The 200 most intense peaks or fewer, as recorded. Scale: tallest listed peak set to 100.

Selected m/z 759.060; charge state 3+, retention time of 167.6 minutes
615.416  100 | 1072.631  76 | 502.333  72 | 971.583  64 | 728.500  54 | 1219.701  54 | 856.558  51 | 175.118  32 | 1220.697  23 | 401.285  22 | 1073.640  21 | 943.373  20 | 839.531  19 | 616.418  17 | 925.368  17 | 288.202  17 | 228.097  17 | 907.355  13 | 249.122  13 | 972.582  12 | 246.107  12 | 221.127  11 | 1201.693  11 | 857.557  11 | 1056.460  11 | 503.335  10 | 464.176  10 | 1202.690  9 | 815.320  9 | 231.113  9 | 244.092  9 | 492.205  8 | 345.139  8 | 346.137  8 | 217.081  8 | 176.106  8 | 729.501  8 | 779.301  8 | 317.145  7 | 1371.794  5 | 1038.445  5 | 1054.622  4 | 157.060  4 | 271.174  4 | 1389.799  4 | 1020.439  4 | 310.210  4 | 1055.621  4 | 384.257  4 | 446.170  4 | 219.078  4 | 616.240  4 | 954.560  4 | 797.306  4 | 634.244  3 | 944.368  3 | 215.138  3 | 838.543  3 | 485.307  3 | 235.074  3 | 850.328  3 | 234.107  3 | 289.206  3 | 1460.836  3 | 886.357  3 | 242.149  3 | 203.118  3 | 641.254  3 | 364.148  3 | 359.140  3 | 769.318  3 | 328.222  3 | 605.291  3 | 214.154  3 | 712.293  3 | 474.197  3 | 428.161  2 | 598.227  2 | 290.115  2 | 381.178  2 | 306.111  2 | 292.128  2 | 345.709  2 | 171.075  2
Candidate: SSAAM[+15.9949]STYAGIFTDQLLTLLR - 99%
Chemical formula: C100H163N25O33S; Bonds covered: 16 of 20
Matched peaks: b2-H2O+ = 157.060, y1+ = 175.118, internal QL-CO = 214.154, internal LT = 215.138, internal TD = 217.081, internal AM[+15.9949] = 219.078, internal FT-CO = 221.127, b3-H2O+ = 228.097, internal FT-H2O = 231.113, internal M[+15.9949]S = 235.074, internal QL = 242.149, internal DQ = 244.092, b3+ = 246.107, internal FT = 249.122, y2-NH3+ = 271.174, y2+ = 288.202, y2+ 13C = 289.206, internal AAM[+15.9949] = 290.115, internal YAG = 292.128, internal AM[+15.9949]S = 306.111, internal LLT-H2O = 310.210, b4+ = 317.145, internal LLT = 328.222, internal TDQ = 345.139, internal FTD-H2O = 346.137, internal FTD = 364.148, y3-NH3+ = 384.257, y3+ = 401.285, b5-H2O+ = 446.170, b5+ = 464.176, y4-NH3+ = 485.307, internal FTDQ = 492.205, y4+ = 502.333, y4+ 13C = 503.335, y5+ = 615.416, y5+ 13C = 616.418, b7-H2O+ = 634.244, y6+ = 728.500, y6+ 13C = 729.501, b8-H2O+ = 797.306, b8+ = 815.320, y7-H2O+ = 838.543, y7-NH3+ = 839.531, y7+ = 856.558, y7+ 13C = 857.557, b9+ = 886.357, b10-H2O+ = 925.368, b10+ = 943.373, b10+ 13C = 944.368, y8-NH3+ = 954.560, y8+ = 971.583, y8+ 13C = 972.582, b11-H2O+ = 1038.445, y9-H2O+ = 1054.622, y9-H2O+ 13C = 1055.621, b11+ = 1056.460, y9+ = 1072.631, y9+ 13C = 1073.640, y10-H2O+ = 1201.693, y10-H2O+ 13C = 1202.690, y10+ = 1219.701, y10+ 13C = 1220.697, y12-H2O+ = 1371.794, y12+ = 1389.799, y13+ = 1460.836

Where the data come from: Digestion protease: trypsin. The mass spectrometer used for acquisition was Q Exactive Plus.